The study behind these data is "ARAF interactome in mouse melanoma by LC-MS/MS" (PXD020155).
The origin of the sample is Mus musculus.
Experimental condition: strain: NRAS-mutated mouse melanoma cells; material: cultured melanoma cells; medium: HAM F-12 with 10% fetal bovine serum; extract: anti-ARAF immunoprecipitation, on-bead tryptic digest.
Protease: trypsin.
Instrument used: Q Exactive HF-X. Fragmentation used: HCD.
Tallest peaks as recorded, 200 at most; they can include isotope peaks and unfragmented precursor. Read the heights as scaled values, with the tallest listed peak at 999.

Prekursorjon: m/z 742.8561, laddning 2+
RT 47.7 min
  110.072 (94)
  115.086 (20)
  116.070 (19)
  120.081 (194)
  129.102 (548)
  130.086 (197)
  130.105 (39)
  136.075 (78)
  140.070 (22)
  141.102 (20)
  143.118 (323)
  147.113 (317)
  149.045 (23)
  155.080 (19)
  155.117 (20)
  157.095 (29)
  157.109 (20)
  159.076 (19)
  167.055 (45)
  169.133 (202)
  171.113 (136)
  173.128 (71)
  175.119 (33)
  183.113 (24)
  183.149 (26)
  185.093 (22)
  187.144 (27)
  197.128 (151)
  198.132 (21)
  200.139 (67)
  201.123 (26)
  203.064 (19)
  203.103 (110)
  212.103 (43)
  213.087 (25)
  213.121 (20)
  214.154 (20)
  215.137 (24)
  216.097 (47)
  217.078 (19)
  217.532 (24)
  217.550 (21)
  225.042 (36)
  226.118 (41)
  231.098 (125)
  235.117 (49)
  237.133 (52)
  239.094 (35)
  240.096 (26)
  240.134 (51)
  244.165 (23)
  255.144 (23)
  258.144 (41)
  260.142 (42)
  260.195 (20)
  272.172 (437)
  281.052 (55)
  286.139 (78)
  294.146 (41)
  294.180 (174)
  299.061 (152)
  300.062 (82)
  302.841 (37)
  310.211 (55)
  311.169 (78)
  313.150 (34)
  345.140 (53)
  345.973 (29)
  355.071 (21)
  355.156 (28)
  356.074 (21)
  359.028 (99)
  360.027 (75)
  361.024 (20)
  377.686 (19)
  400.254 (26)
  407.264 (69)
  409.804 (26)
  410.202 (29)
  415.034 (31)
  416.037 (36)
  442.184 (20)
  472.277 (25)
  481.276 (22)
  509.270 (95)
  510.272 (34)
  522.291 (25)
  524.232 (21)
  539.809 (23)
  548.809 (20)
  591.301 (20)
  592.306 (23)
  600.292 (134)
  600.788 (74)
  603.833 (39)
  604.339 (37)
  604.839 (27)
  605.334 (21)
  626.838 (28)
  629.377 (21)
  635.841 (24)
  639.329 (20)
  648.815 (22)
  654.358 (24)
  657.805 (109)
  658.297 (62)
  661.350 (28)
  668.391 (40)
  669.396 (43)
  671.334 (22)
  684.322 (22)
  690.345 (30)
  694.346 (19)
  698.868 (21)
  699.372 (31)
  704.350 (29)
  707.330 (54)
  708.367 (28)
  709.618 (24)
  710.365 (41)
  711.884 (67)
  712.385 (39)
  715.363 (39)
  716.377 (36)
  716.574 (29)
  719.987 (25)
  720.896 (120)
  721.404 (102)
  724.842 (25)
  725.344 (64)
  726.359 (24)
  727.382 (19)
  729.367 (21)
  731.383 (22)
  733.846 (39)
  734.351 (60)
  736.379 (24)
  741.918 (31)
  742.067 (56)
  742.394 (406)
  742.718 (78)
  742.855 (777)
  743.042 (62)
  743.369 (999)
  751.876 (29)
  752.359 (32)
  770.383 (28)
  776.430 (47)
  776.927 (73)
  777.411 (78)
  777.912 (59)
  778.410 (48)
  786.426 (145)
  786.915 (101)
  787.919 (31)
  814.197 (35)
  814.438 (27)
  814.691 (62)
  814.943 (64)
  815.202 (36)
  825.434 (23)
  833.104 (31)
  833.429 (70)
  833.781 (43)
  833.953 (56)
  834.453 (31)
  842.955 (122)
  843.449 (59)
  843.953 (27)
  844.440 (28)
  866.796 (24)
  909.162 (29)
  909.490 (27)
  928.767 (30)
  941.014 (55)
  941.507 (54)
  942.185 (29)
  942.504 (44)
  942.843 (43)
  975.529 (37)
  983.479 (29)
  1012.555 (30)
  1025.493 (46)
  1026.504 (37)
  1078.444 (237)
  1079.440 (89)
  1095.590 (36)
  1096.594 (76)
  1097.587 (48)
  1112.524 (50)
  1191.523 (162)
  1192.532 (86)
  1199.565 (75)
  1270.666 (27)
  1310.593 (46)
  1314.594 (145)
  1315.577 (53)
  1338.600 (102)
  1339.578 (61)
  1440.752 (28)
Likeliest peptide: AVDSSSMREDLFK
Estimated confidence: high
Mods: none
Chemical formula: C62H101N17O23S
Calculated monoisotopic mass: 1483.6977 Da
Precursor error: -0.0 ppm
Source protein: Transcription elongation regulator 1 (Tcerg1, Q8CGF7)
Location: 831-843
Species: Mus musculus
Precursor neutral mass: 1483.698 Da
Annotated peaks:
m/z 120.081: imm(F)
m/z 129.102: y1-H2O
m/z 130.086: y1-NH3
m/z 130.105: y1-H2O 13C
m/z 143.118: a2
m/z 147.113: y1
m/z 171.113: b2
m/z 258.144: a3
m/z 286.139: b3
m/z 294.180: y2
m/z 355.156: b4-H2O
m/z 407.264: y3
m/z 442.184: b5-H2O
m/z 522.291: y4
m/z 600.292: y10^2
m/z 600.788: y10^2 13C
m/z 657.805: y11^2
m/z 707.330: y12^2
m/z 733.846: prec-H2O^2
m/z 734.351: prec-NH3^2
m/z 742.855: prec^2
m/z 1025.493: y8
m/z 1026.504: y8 13C
m/z 1078.444: b10
m/z 1079.440: b10 13C
m/z 1112.524: y9
m/z 1191.523: b11
m/z 1192.532: b11 13C
m/z 1199.565: y10
m/z 1310.593: a12
m/z 1314.594: y11
m/z 1338.600: b12